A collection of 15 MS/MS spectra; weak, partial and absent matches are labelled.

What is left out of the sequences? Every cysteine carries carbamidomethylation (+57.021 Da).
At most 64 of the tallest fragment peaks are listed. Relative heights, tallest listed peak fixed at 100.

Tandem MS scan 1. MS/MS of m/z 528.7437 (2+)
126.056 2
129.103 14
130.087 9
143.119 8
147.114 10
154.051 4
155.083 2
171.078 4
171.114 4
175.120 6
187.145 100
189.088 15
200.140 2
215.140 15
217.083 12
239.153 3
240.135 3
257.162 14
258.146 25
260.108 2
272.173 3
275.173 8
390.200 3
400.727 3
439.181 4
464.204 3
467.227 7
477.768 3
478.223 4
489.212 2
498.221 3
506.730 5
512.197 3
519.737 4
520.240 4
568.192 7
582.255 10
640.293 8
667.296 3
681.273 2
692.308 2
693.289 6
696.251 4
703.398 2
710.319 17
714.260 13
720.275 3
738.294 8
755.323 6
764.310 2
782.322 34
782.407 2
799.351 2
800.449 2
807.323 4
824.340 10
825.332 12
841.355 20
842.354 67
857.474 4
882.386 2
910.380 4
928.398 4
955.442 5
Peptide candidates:
  TLSDVEDQK with a sodium ion in place of a proton (+21.982 Da) (unlocalised)	0.90
Ion assignments:
- y1 +K, 147.114
- y2 +Q, 275.173
- y3 +D, 390.200
- y5 +VE[Cation:Na], 640.293
- y6 +D, 755.323
- y7 +S, 842.354
- y8 +L, 955.442
- y8++, 478.223
- b2 +TL, 215.140
- b6, 667.296
- b7 +D, 782.322
- b8 +Q, 910.380
- y1-H2O, 129.103
- y1-NH3, 130.087
- y2-H2O, 257.162
- y2-NH3, 258.146
- y6-NH3, 738.294
- y7-H2O, 824.340
- y7-NH3, 825.332
- b7-H2O, 764.310
- a2, 187.145
- a8, 882.386
- precursor-H2O++, 519.737
- precursor-H2O++ M+1, 520.240

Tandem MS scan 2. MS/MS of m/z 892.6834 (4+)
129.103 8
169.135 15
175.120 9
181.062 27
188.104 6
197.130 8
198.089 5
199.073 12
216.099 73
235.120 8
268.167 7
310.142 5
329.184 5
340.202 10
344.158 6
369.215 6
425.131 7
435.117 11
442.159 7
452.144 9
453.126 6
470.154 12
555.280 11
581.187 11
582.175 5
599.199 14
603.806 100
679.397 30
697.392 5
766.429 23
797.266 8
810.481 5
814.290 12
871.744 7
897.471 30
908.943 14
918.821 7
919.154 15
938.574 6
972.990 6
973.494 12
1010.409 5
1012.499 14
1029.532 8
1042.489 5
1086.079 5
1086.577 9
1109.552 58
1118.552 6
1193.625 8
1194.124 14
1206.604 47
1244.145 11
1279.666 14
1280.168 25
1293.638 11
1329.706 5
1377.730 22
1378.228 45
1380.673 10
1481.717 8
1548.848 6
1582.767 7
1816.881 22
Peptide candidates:
  SQQN[Ammonia-loss]DEEPVATSQLLKPHTTSSPPDMSPFFLR	0.65
Ion assignments:
- y1 +R, 175.120
- y5, 679.397
- y5++, 340.202
- y6 +S, 766.429
- y7 +M, 897.471
- y8 +D, 1012.499
- y9 +P, 1109.552
- y9++, 555.280
- y10 +P, 1206.604
- y10++, 603.806
- y11 +S, 1293.638
- y12 +S, 1380.673
- y13 +T, 1481.717
- y14 +T, 1582.767
- y16 +PH, 1816.881
- y16++, 908.943
- y17++ +K, 972.990
- y18++ +L, 1029.532
- y19++ +L, 1086.079
- y21++ +SQ, 1193.625
- y22++ +T, 1244.145
- y23++ +A, 1279.666
- y25++ +PV, 1377.730
- y25+++, 918.821
- b2 +SQ, 216.099
- b3 +Q, 344.158
- b7, 814.290
- b9 +PV, 1010.409
- b2-H2O, 198.089
- b2-NH3, 199.073
- b7-NH3, 797.266
- a2, 188.104
- int PV-CO, 169.135
- int PV, 197.130
- int PH, 235.120
- int PVA, 268.167
- int PPD, 310.142
- int SQL, 329.184
- int PVAT, 369.215
- int QN[Ammonia-loss]DE, 470.154
- y25+++ M+1, 919.154
- y17++ M+1, 973.494
- y19++ M+1, 1086.577
- y21++ M+1, 1194.124
- y23++ M+1, 1280.168
- y25++ M+1, 1378.228

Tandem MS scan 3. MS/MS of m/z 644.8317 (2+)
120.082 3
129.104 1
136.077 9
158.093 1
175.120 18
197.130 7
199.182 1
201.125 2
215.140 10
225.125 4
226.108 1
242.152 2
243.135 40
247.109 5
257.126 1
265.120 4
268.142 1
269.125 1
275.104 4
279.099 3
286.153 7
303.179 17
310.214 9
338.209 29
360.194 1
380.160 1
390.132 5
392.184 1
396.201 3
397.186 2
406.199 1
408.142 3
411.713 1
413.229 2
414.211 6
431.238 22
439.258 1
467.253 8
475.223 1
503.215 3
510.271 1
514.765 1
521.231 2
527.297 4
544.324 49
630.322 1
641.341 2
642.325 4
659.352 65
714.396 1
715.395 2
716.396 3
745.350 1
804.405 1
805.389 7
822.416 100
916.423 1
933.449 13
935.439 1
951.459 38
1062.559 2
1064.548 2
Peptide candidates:
  [Glu->pyro-Glu]-ELLEYDLQQR	0.70
Ion assignments:
- y1 +R, 175.120
- y2 +Q, 303.179
- y3 +Q, 431.238
- y4 +L, 544.324
- y5 +D, 659.352
- y6 +Y, 822.416
- y6++, 411.713
- y7 +E, 951.459
- y8 +L, 1064.548
- b2 +[Glu->pyro-Glu]-EL, 225.125
- b3 +L, 338.209
- b4 +E, 467.253
- b5 +Y, 630.322
- b6 +D, 745.350
- y1-NH3, 158.093
- y2-NH3, 286.153
- y3-H2O, 413.229
- y3-NH3, 414.211
- y4-NH3, 527.297
- y5-H2O, 641.341
- y5-NH3, 642.325
- y6-H2O, 804.405
- y6-NH3, 805.389
- y7-H2O, 933.449
- a2, 197.130
- a3, 310.214
- a4, 439.258
- int LE-CO, 215.140
- int LQ, 242.152
- int LE, 243.135
- int QQ, 257.126
- int YD, 279.099
- int EYD-H2O, 390.132
- int YDL, 392.184
- int LEY, 406.199
- int EYD, 408.142
- int LEYD, 521.231
- imm Y, 136.077

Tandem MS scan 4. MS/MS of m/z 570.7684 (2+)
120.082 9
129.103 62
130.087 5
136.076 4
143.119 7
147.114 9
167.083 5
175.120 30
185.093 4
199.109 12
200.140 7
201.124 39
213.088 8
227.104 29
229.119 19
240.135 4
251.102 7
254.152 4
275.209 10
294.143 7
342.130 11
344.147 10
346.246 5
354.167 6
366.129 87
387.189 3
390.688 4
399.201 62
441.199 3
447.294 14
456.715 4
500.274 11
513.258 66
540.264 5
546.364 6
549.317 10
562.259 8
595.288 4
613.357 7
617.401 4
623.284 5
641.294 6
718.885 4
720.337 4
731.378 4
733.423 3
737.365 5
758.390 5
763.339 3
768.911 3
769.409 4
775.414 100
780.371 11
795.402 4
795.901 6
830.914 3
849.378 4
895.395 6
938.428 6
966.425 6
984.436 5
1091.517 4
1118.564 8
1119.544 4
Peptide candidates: no confident match

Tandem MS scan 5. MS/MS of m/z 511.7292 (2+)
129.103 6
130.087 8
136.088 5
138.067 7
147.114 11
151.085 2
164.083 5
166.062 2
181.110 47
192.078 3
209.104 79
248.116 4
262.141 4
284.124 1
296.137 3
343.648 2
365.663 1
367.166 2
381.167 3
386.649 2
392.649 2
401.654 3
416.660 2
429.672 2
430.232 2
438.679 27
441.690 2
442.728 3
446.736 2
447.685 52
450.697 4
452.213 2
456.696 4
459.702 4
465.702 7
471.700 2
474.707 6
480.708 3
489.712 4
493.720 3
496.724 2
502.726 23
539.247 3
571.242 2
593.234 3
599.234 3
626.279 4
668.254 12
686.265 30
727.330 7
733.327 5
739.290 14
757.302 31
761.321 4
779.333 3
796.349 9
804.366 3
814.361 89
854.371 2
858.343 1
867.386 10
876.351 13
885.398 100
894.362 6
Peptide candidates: no reliable match

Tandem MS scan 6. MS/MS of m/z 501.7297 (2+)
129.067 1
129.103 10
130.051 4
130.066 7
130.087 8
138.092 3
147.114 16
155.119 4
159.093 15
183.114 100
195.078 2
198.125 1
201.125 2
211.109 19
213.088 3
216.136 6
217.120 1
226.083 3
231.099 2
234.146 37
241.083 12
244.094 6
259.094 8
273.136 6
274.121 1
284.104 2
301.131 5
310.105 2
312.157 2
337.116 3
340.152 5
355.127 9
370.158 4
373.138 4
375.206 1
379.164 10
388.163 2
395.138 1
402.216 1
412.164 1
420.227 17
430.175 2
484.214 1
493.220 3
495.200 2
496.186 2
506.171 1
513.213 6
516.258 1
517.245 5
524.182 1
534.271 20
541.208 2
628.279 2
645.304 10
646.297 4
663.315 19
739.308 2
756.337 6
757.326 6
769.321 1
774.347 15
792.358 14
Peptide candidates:
  EVE[Dehydrated]ENWSK	0.65
  E[Dehydrated]VEENWSK	0.15
  EVEE[Dehydrated]NWSK	0.10
Localization is not certain.
Ion assignments (best match):
- y1 +K, 147.114
- y2 +S, 234.146
- y3 +W, 420.227
- y4 +N, 534.271
- y5 +E, 663.315
- y6 +E[Dehydrated], 774.347
- b3 +EVE[Dehydrated], 340.152
- b6 +ENW, 769.321
- y1-H2O, 129.103
- y1-NH3, 130.087
- y2-H2O, 216.136
- y2-NH3, 217.120
- y3-H2O, 402.216
- y4-H2O, 516.258
- y4-NH3, 517.245
- y5-H2O, 645.304
- y6-H2O, 756.337
- y6-NH3, 757.326
- y6-NH3++, 379.164
- b2-H2O, 211.109
- a2, 201.125
- a3, 312.157
- precursor-NH3++, 493.220
- int E[Dehydrated]E-CO, 213.088
- int EN-H2O, 226.083
- int E[Dehydrated]E, 241.083
- int EN, 244.094
- int NW-CO, 273.136
- int WS, 274.121
- int NW, 301.131
- int E[Dehydrated]EN-H2O, 337.116
- int E[Dehydrated]EN, 355.127
- int NWS, 388.163
- int ENW-H2O, 412.164
- int ENW, 430.175
- int E[Dehydrated]ENW, 541.208
- imm W, 159.093

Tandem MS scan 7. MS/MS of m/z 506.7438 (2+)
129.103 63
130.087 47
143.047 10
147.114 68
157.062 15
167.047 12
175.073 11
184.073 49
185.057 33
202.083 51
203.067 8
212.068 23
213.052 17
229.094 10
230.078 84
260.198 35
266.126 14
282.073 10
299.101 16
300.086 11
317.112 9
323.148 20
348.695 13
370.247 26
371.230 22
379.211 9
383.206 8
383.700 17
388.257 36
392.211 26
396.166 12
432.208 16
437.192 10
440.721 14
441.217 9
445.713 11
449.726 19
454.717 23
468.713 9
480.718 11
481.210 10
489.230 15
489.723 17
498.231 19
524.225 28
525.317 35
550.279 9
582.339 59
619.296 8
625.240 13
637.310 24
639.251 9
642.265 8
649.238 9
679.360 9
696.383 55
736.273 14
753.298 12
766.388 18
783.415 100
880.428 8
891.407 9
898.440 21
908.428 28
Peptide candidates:
  NN[Deamidated]SNGHQLK	0.75
  N[Deamidated]NSNGHQLK	0.25
Localization is not certain.
Ion assignments (best match):
- y1 +K, 147.114
- y2 +L, 260.198
- y3 +Q, 388.257
- y4 +H, 525.317
- y5 +G, 582.339
- y6 +N, 696.383
- y6++, 348.695
- y7 +S, 783.415
- y7++, 392.211
- y8 +N[Deamidated], 898.440
- y8++, 449.726
- b2 +NN[Deamidated], 230.078
- b3 +S, 317.112
- b6 +NGH, 625.240
- b7 +Q, 753.298
- y1-H2O, 129.103
- y1-NH3, 130.087
- y3-H2O, 370.247
- y3-NH3, 371.230
- y6-NH3, 679.360
- y7-NH3, 766.388
- y7-H2O++, 383.206
- y7-NH3++, 383.700
- y8-H2O, 880.428
- y8-H2O++, 440.721
- b2-H2O, 212.068
- b2-NH3, 213.052
- b3-H2O, 299.101
- b3-NH3, 300.086
- b7-NH3, 736.273
- a2, 202.083
- precursor-NH3++, 498.231
- int N[Deamidated]S-CO, 175.073
- int N[Deamidated]S-H2O, 185.057
- int N[Deamidated]S, 203.067
- int HQ, 266.126
- int GHQ, 323.148
- int HQL, 379.211
- int SNGH, 396.166
- int NGHQ, 437.192

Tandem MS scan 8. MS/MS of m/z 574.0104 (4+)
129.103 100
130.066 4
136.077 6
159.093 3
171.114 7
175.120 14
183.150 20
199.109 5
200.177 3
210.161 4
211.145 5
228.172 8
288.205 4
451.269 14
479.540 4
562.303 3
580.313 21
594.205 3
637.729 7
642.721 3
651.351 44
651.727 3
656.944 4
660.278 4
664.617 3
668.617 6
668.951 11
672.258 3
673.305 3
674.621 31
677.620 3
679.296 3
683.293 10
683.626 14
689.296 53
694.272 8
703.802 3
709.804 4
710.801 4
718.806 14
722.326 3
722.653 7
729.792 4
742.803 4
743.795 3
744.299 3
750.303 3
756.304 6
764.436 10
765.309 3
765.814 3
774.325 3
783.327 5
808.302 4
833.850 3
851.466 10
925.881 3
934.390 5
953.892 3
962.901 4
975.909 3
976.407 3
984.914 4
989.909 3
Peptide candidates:
  KVPTSNTEGGWSCSLAEYIR, carrying a calcium ion in place of two protons (+37.947 Da) at an undetermined site	0.90
Ion assignments:
- y1 +R, 175.120
- y2 +I, 288.205
- y3 +Y, 451.269
- y4 +E, 580.313
- y5 +A, 651.351
- y6 +L, 764.436
- y7 +S, 851.466
- y13++, 783.327
- y14++ +T, 833.850
- y16++ +SN, 934.390
- y17++ +T, 984.914
- b2 +KV, 228.172
- b14++, 765.309
- y4-H2O, 562.303
- y13-H2O++, 774.325
- y16-NH3++, 925.881
- y17-H2O++, 975.909
- y17-NH3++, 976.407
- b2-H2O, 210.161
- b2-NH3, 211.145
- b14-H2O++, 756.304
- a2, 200.177
- imm Y, 136.077
- imm W, 159.093
- b14++ M+1, 765.814

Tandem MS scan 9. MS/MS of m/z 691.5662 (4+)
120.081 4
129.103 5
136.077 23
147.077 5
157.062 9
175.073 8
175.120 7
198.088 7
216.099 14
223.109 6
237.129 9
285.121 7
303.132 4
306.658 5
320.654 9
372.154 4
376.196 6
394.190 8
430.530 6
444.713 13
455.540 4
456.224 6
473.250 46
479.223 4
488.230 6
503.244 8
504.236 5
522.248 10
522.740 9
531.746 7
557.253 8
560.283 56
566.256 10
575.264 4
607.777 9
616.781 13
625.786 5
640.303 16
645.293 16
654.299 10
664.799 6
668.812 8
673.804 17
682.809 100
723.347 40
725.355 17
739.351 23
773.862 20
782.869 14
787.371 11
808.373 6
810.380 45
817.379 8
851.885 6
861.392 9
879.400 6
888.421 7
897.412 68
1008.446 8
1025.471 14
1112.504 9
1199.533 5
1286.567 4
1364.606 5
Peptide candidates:
  R[Methyl]SNMHFTSSSTGGLSSSQSSYSPSNR	0.85
Ion assignments:
- y1 +R, 175.120
- y3 +SN, 376.196
- y4 +P, 473.250
- y4++, 237.129
- y5 +S, 560.283
- y6 +Y, 723.347
- y7 +S, 810.380
- y8 +S, 897.412
- y9 +Q, 1025.471
- y10 +S, 1112.504
- y11 +S, 1199.533
- y12 +S, 1286.567
- b4, 503.244
- b5 +H, 640.303
- b5++, 320.654
- b6 +F, 787.371
- b6++, 394.190
- b7 +T, 888.421
- b7++, 444.713
- b8++ +S, 488.230
- b9++ +S, 531.746
- b10++ +S, 575.264
- b11++ +T, 625.786
- b12++ +G, 654.299
- b13 +G, 1364.606
- b13++, 682.809
- b13+++, 455.540
- b14++ +L, 739.351
- b15++ +S, 782.869
- b15+++, 522.248
- y4-NH3, 456.224
- y8-H2O, 879.400
- y9-NH3, 1008.446
- y9-H2O++, 504.236
- b8-H2O++, 479.223
- b9-H2O++, 522.740
- b10-H2O++, 566.256
- b11-H2O++, 616.781
- b12-H2O++, 645.293
- b13-H2O++, 673.804
- b15-H2O++, 773.862
- b16-H2O++, 817.379
- b17-NH3++, 861.392
- int SS-CO, 147.077
- int SS-H2O, 157.062
- int SS, 175.073
- int SQ-H2O, 198.088
- int SQ, 216.099
- int SSQ-H2O, 285.121
- int SSQ, 303.132
- imm F, 120.081
- imm Y, 136.077

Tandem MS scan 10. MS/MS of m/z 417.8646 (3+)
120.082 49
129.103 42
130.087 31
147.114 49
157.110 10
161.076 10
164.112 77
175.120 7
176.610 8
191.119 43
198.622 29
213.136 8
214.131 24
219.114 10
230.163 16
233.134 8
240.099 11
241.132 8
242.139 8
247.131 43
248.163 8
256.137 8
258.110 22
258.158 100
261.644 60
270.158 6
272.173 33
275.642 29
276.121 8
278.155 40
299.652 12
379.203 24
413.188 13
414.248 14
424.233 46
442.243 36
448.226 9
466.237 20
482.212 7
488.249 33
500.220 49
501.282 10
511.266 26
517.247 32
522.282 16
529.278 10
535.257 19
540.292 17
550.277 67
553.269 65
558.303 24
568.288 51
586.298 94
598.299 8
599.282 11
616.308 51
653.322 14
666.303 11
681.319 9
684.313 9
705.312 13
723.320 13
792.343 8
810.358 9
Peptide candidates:
  RTPSSGMS[Dehydrated]STMK	0.70
  RTPSS[Dehydrated]GMSSTMK	0.05
Localization is not certain.
Ion assignments (best match):
- y1 +K, 147.114
- y2 +M, 278.155
- y3 +T, 379.203
- y4 +S, 466.237
- y5 +S[Dehydrated], 535.257
- y6 +M, 666.303
- y7 +G, 723.320
- y8 +S, 810.358
- b2 +RT, 258.158
- b4 +PS, 442.243
- b5 +S, 529.278
- b6 +G, 586.298
- y1-H2O, 129.103
- y1-NH3, 130.087
- y4-H2O, 448.226
- y5-H2O, 517.247
- y7-H2O, 705.312
- y8-H2O, 792.343
- b2-NH3, 241.132
- b4-H2O, 424.233
- b5-H2O, 511.266
- b5-H2O++, 256.137
- b6-H2O, 568.288
- a2, 230.163
- a4, 414.248
- a5, 501.282
- a6, 558.303
- int S[Dehydrated]ST-H2O, 240.099
- int S[Dehydrated]ST, 258.110

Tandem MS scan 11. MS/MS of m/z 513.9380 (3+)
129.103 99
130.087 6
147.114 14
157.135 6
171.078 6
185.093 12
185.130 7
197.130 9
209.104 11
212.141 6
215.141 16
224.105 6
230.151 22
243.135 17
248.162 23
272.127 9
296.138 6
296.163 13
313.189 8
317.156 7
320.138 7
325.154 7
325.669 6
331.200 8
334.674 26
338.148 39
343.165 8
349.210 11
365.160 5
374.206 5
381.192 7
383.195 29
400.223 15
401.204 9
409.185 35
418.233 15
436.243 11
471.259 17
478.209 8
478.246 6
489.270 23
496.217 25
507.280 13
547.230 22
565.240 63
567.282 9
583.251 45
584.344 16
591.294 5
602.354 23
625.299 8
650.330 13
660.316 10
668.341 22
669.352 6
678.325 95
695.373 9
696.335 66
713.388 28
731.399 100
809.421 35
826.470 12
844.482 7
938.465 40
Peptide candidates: unidentified

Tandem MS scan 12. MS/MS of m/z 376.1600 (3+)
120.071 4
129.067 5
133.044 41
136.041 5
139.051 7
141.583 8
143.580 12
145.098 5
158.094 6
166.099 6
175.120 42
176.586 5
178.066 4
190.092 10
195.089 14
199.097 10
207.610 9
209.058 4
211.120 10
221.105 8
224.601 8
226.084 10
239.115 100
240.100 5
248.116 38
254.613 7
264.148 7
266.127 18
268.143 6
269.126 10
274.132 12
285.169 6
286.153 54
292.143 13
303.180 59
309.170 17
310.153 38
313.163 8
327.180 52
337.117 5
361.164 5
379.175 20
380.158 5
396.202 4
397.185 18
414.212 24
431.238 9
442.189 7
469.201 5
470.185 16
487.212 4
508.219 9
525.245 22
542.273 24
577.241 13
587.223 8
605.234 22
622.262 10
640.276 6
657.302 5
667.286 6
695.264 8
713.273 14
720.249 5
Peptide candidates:
  HTACNEQ[Ammonia-loss]QR	0.40
  HTACNEQQ[Ammonia-loss]R	0.35
Localization is not certain.
Ion assignments (best match):
- y1 +R, 175.120
- y2 +Q, 303.180
- y3 +Q[Ammonia-loss], 414.212
- y3++, 207.610
- y5 +NE, 657.302
- b2 +HT, 239.115
- b3 +A, 310.153
- b4 +C, 470.185
- b6 +NE, 713.273
- y1-NH3, 158.094
- y2-H2O, 285.169
- y2-NH3, 286.153
- y2-NH3++, 143.580
- y3-H2O, 396.202
- y3-NH3, 397.185
- y3-NH3++, 199.097
- y4-H2O, 525.245
- y5-NH3, 640.276
- b2-H2O, 221.105
- b3-H2O, 292.143
- b6-H2O, 695.264
- a2, 211.120
- a4, 442.189
- int Q[Ammonia-loss]Q, 240.100
- imm C(cam), 133.044

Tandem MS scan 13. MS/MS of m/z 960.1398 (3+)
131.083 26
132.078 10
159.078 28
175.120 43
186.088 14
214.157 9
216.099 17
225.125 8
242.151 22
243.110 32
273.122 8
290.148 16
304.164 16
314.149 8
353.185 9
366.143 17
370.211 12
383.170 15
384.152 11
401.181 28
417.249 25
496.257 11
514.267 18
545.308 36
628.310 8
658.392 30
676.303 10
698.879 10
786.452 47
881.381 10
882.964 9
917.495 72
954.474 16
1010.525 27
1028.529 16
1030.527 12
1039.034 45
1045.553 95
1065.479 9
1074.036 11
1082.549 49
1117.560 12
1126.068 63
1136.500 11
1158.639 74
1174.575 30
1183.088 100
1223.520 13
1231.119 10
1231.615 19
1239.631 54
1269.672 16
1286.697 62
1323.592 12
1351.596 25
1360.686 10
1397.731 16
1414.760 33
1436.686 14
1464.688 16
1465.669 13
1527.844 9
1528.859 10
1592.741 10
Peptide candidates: no confident match

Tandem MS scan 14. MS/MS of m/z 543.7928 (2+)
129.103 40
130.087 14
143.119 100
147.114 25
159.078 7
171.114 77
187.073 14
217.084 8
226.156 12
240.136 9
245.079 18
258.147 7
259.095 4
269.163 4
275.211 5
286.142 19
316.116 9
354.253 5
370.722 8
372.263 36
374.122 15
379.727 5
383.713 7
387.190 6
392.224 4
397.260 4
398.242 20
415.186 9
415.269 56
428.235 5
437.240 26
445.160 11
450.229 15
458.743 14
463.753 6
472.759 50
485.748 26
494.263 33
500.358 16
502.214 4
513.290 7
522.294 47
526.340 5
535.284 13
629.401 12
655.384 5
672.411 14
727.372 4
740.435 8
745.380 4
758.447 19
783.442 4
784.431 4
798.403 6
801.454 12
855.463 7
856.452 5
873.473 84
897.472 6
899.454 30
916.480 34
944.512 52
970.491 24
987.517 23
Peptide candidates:
  [Carbamyl]-VADEEKPKK	0.50
  VADEEK[Carbamyl]PKK	0.25
  VADEEKPK[Carbamyl]K	0.05
Localization is not certain.
Ion assignments (best match):
- y1 +K, 147.114
- y2 +K, 275.211
- y3 +P, 372.263
- y4 +K, 500.358
- y5 +E, 629.401
- y6 +E, 758.447
- y6++, 379.727
- y7 +D, 873.473
- y7++, 437.240
- y8 +A, 944.512
- y8++, 472.759
- y1-H2O, 129.103
- y1-NH3, 130.087
- y3-H2O, 354.253
- y6-H2O, 740.435
- y6-H2O++, 370.722
- y7-H2O, 855.463
- y7-NH3, 856.452
- y7-H2O++, 428.235
- y8-H2O++, 463.753
- precursor-NH3++, 535.284
- int ADE, 316.116
- int DEE, 374.122
- int EEK, 387.190
- int ADEE, 445.160
- int DEEK, 502.214

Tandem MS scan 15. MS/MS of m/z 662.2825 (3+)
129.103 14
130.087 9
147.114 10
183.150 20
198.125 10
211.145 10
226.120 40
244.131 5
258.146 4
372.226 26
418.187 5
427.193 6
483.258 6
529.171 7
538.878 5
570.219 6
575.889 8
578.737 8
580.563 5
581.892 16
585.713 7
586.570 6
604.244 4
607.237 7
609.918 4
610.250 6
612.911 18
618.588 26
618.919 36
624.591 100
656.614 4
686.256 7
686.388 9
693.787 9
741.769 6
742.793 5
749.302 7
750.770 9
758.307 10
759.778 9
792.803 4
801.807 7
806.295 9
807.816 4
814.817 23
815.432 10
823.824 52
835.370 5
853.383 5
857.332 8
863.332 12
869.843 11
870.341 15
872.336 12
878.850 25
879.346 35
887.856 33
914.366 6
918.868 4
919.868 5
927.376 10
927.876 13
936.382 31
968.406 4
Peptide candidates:
  LPQMETEGMDEGKEPQK, carrying a calcium ion in place of two protons (+37.947 Da) at an undetermined site	0.90
Ion assignments:
- y1 +K, 147.114
- y3 +PQ, 372.226
- y6 +GKE, 686.388
- y7 +E[Cation:Ca], 853.383
- y7++, 427.193
- y8 +D, 968.406
- y10++ +GM, 578.737
- y12++ +TE, 693.787
- y13++ +E, 758.307
- y14++ +M, 823.824
- y15++ +Q, 887.856
- y16++ +P, 936.382
- y16+++, 624.591
- b2 +LP, 211.145
- b13++, 742.793
- b16++ +EPQ, 919.868
- y1-H2O, 129.103
- y1-NH3, 130.087
- y2-NH3, 258.146
- y4-H2O, 483.258
- y7-H2O, 835.370
- y7-H2O++, 418.187
- y10-NH3++, 570.219
- y13-H2O++, 749.302
- y14-H2O++, 814.817
- y15-H2O++, 878.850
- y15-NH3++, 879.346
- y16-H2O++, 927.376
- y16-NH3++, 927.876
- a2, 183.150
- precursor-NH3+++, 656.614
- int PQ-CO, 198.125
- int PQ, 226.120

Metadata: Proteins were proteolysed with trypsin. Acquisition details: instrument Orbitrap Exploris 480, fragmentation HCD.